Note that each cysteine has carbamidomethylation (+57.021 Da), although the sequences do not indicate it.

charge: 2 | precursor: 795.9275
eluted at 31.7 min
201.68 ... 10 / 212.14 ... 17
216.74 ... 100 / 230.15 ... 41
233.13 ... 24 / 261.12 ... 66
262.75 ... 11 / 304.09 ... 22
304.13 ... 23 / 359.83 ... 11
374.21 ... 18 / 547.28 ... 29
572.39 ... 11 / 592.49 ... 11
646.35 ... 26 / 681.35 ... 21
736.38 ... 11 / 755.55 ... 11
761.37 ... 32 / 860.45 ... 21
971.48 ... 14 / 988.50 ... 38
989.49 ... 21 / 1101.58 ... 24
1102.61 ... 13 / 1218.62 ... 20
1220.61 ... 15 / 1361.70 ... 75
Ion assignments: 212.14 (b2-H2O); 230.15 (b2); 233.13 (internal PY-CO); 261.12 (internal PY); 374.21 (internal PYI); 547.28 (y6); 646.35 (y7); 681.35 (y13++); 761.37 (y8); 860.45 (y9); 971.48 (y10-NH3); 988.50 (y10); 1101.58 (b10); 1361.70 (y13)
Best candidate: TKPYIQVDVGGGQTK
Chance of being right: 0.99
Modifications: none
Calculated monoisotopic mass: 1589.8413 Da
Error: -0.5 ppm
Matched intensity: 61%
Organism: Bos taurus
Measured neutral mass: 1589.840 Da
Stretches of unproven order: T1-K2, P3-I5, G11-K15

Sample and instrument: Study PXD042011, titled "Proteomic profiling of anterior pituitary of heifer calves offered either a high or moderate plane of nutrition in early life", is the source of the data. The sample derives from Bos taurus. Enzyme: trypsin. MS instrument: Q Exactive HF | fragmentation: HCD.